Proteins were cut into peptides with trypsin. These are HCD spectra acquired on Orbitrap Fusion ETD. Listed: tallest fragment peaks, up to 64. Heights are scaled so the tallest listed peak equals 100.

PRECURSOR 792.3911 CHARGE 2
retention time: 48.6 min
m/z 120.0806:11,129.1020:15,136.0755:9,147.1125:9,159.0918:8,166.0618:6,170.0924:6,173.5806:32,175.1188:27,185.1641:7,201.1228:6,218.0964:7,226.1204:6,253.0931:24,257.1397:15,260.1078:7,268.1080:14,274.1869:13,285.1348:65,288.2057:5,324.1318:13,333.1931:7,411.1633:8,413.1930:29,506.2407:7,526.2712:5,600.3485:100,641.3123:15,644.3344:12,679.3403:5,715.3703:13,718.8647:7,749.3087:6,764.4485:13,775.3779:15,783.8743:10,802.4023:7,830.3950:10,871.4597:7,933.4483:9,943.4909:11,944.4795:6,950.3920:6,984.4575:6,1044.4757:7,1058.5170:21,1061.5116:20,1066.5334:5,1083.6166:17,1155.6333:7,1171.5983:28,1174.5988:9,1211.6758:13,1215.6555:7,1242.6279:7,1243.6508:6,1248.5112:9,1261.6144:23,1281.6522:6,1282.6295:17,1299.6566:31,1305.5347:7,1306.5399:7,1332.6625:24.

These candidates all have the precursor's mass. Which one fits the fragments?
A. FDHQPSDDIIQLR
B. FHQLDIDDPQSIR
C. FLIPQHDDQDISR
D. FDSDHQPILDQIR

Answer: B

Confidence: near certain, 99%
Fragment annotation: 175.1188 = y1 +R; 288.2057 = y2 +I; 600.3485 = y5 +PQS; 715.3703 = y6 +D; 830.3950 = y7 +D; 943.4909 = y8 +I; 1058.5170 = y9 +D; 1171.5983 = y10 +L; 1299.6566 = y11 +Q; 718.8647 = y12^2+ +H; 285.1348 = b2 +FH; 413.1930 = b3 +Q; 526.2712 = b4 +L; 641.3123 = b5 +D; 984.4575 = b8 +IDD; 1281.6522 = y11-H2O; 1282.6295 = y11-NH3; 257.1397 = a2; 783.8743 = p-NH3^2+; 201.1228 = internal SI; 226.1204 = internal PQ; 120.0806 = immonium F
Further peaks fit a co-eluting peptide: DHASIQMNVAEVDR, 2+, precursor 792.87. Ions: 253.0931 = b2; 324.1318 = b3; 411.1633 = b4; 802.4023 = y7; 933.4483 = y8; 1061.5116 = y9; 1174.5988 = y10; 1332.6625 = y12